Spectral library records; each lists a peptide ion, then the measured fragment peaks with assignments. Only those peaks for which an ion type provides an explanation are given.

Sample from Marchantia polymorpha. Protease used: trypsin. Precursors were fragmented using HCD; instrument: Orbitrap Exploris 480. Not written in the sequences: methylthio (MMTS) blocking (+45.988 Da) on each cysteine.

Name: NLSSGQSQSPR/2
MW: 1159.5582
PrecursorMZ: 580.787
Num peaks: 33
147.08 2 int SS-CO
175.07 2 int SS
175.12 4 y1
183.11 15 int LS-H2O
186.09 1 int GQ
200.14 80 a2
201.12 2 int LS
211.11 6 b2-NH3
228.13 29 b2
255.15 4 y2-NH3
272.17 7 y2
273.12 1 int SGQ
297.16 4 b3-H2O
298.14 2 b3-NH3
315.17 4 b3
342.18 2 y3-NH3
359.20 8 y3
360.15 2 int SSGQ
371.68 1 y7-NH3++
384.19 1 b4-H2O
458.22 2 y9-H2O++
487.26 4 y4
574.29 16 y5
685.32 2 y6-NH3
702.35 5 y6
742.35 1 y7-NH3
759.37 24 y7
828.40 2 y8-H2O
829.38 1 y8-NH3
846.41 42 y8
915.43 6 y9-H2O
916.42 6 y9-NH3
933.44 100 y9
Match probability: 99%

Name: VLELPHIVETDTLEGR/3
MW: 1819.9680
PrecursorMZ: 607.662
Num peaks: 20
175.12 25 y1
185.16 100 a2
197.13 17 int TL-H2O
207.12 25 int PH-CO
213.16 42 b2
215.14 31 int TL
232.14 21 y2
235.12 75 int PH
243.13 20 int LE
575.31 43 y5
635.33 14 y11++
683.85 87 y12++
690.34 15 y6
795.91 19 y14-H2O++
796.40 15 y14-NH3++
861.45 15 y15++
920.43 32 y8
1019.50 74 y9
1132.58 62 y10
1269.64 25 y11
Match probability: 99%

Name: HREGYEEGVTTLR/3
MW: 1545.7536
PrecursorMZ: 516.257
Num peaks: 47
129.10 16 int GV-CO
136.08 24 Y immonium
147.59 4 b2++
157.10 4 int GV
158.09 4 y1-NH3
175.12 29 y1
187.07 5 int EG
203.10 3 b3-H2O++
212.11 4 b3++
240.62 8 b4++
241.08 6 int EE-H2O
259.09 3 int EE
271.18 7 y2-NH3
277.14 8 b2-NH3
288.20 10 y2
294.17 9 b2
322.15 21 b5++
372.22 4 y3-NH3
386.67 57 b6++
389.25 28 y3
442.19 6 b7-H2O++
451.19 25 b7++
463.20 3 b4-NH3
470.70 9 b8-H2O++
472.29 3 y4-H2O
473.27 5 y4-NH3
479.70 47 b8++
490.30 100 y4
506.23 5 int REGY
510.25 11 parent-H2O+++
589.37 20 y5
615.30 16 a5
626.27 4 b5-NH3
643.29 27 b5
646.39 71 y6
705.35 10 y12++
744.34 14 a6
757.42 9 y7-H2O
772.34 31 b6
775.43 35 y7
873.39 6 a7
886.46 5 y8-H2O
901.37 9 b7
904.47 7 y8
930.41 9 a8
940.39 4 b8-H2O
958.40 35 b8
Match probability: 99%